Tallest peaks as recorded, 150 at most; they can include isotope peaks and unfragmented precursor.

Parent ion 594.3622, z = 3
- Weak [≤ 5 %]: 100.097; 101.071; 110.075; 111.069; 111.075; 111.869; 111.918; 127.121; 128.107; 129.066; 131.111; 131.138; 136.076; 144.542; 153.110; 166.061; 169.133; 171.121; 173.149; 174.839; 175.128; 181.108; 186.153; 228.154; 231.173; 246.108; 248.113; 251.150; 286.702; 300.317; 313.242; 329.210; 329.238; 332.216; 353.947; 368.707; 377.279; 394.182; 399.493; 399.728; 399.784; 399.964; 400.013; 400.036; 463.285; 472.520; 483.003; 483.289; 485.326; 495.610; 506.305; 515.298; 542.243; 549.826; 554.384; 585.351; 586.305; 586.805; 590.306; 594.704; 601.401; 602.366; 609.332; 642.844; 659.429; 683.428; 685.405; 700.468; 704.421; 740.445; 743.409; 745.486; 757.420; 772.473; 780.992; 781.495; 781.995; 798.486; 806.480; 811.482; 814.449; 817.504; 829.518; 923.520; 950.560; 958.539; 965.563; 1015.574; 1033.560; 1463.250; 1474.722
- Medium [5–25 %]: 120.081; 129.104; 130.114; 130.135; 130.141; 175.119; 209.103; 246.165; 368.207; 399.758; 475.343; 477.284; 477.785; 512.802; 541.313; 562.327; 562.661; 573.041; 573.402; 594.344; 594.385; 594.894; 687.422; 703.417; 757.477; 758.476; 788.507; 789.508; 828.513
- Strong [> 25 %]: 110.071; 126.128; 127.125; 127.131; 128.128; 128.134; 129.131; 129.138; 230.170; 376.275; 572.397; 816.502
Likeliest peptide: not identified

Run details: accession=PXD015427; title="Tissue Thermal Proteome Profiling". Sample source (organism): Rattus norvegicus. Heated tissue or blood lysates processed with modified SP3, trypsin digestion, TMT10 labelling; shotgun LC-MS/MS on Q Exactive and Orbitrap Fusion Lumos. The protease here was trypsin. Precursor fragmentation: HCD.